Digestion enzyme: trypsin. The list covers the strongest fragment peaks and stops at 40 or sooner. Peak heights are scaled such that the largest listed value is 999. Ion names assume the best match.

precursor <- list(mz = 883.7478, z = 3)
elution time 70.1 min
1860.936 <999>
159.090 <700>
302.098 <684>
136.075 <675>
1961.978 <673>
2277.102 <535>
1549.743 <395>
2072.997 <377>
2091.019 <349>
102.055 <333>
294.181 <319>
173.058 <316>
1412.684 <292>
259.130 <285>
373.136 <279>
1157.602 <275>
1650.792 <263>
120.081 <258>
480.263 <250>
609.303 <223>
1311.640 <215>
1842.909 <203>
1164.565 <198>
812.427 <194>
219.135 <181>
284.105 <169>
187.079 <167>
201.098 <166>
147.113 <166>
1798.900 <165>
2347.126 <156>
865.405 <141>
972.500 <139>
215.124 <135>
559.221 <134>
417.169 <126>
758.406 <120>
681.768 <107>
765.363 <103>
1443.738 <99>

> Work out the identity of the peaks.
- 147.113: y1
- 294.181: y2
- 480.263: y3
- 609.303: y4
- 1164.565: y9
- 1311.640: y10
- 1412.684: y11
- 1549.743: y12
- 1650.792: y13
- 1860.936: y15
- 1961.978: y16
- 2091.019: y17
- 2277.102: y18
- 173.058: b2
- 302.098: b3
- 373.136: b4
- 559.221: b5
- 1842.909: y15-H2O
- 2072.997: y17-H2O
- 102.055: imm. E
- 120.081: imm. F
- 159.090: imm. W

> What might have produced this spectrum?
N(+0.98)GEAWETPLTHTFNAEQIEWFK
Match confidence: 90%

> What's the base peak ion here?
For m/z 1860.936, the assignment is y15: the last 15 residues (PLTHTFNAEQIEWFK), charge 1+.